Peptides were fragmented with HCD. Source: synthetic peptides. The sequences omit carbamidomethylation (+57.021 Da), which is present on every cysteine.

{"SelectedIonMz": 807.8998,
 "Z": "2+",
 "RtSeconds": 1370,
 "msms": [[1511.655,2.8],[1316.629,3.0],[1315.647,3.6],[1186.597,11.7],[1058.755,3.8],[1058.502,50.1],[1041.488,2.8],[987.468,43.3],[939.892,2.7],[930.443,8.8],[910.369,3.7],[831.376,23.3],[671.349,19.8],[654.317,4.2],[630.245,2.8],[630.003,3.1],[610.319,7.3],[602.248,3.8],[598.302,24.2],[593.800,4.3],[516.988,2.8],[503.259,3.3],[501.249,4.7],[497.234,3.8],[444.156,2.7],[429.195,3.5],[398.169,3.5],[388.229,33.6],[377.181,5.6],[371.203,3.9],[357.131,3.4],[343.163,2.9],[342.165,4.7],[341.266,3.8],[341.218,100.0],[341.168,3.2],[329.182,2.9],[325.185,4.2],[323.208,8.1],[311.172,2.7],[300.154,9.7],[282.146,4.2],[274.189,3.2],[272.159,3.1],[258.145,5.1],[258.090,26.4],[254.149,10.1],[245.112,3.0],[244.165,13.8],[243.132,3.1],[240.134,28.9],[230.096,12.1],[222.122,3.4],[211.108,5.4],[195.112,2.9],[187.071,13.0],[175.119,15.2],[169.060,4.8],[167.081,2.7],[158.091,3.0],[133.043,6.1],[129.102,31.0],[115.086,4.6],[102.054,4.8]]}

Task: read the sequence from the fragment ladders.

The precursor, m/z 807.8998 with charge state 2+, has neutral mass 1613.785 Da.

y series from the C-terminal end, starting value H2O + H+ (19.018):
y1 175.119: +156.101 = R
y2 274.189: +99.070 = V
y3 388.229: +114.040 = N
y4 503.259: +115.030 = D
y6 671.349: +168.090 = maybe A + P; order not shown
y7 831.376: +160.027 = C(+57.02)
y8 930.443: +99.067 = V
y9 987.468: +57.025 = G
y10 1058.502: +71.034 = A
y11 1186.597: +128.095 = K
y12 1315.647: +129.050 = E
The gap from the last y ion to the whole peptide (MH+) is 299.15, which corresponds to maybe L/I + W; order not shown

b ions in order from the N-terminus, measured from a proton (1.007):
b(n) 187.071: +186.064 = maybe W, or A + D, or E + G; order not shown
b(n) 300.154: +113.083 = L/I
b(n) 429.195: +129.041 = E
b(n) 1041.488: +612.293 = a gap, left open

Joining the ladders at b 1041.488 and y 671.349: 97.04 = P
Joining the ladders at b 1041.488 and y 503.259: 71.05 = A

So far the sequence reads [gap 186.064]LEKAGVCPADNVR, with masses in place of the unread parts. L stands for leucine or isoleucine, which have the same mass.

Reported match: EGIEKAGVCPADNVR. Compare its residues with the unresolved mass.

- EG: calculated 186.064, observed 186.064
The peptide's calculated mass is 1613.783 Da.

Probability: 0.99
Fragment matches: 102.054 a1, 133.043 Imm-C(cam), 158.091 y1-NH3, 169.060 b2-H2O, 175.119 y1, 187.071 b2, 230.096 internal CP-CO, 240.134 internal EK-H2O, 243.132 internal IE, 258.090 internal CP, 258.145 internal EK, 272.159 a3, 274.189 y2, 282.146 b3-H2O, 300.154 b3, 311.172 internal EKA-H2O, 329.182 internal EKA, 371.203 y3-NH3, 388.229 y3, 398.169 internal PADN, 429.195 b4, 444.156 internal CPAD, 497.234 internal PADNV, 503.259 y4, 593.800 y11^2+, 610.319 b6-H2O, 654.317 y6-NH3, 671.349 y6, 831.376 y7, 930.443 y8, 987.468 y9, 1041.488 b10, 1058.502 y10, 1186.597 y11, 1315.647 y12